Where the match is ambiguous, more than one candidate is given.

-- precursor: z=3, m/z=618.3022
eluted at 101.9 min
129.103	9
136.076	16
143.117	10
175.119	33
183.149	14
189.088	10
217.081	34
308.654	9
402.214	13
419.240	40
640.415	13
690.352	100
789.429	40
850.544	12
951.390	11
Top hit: SEIEEYAELVAAEPFR
Conf.: good, 90%
Close rivals: none
Chemical formula: C83H125N19O29
Calculated mass: 1851.8891 Da
Precursor error: -2.3 ppm
Cleavages seen: 6 of 15
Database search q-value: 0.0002
Measured neutral mass: 1851.885 Da
Order not fixed by the main ion series: S1-E2, I3-E8, A11-E13, P14-F15
Peak annotations: y1 175.119 | y3 419.240 | y6 690.352 | y7 789.429 | b2 217.081 | b8 951.390 | y3-NH3 402.214 | a2 189.088 | imm(Y) 136.076

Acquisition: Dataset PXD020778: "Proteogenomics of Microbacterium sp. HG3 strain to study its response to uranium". Sample: Microbacterium sp. Conditions of this sample: strain: HG3. The protein sample was treated with trypsin for digestion. The instrument in this experiment was Q Exactive HF.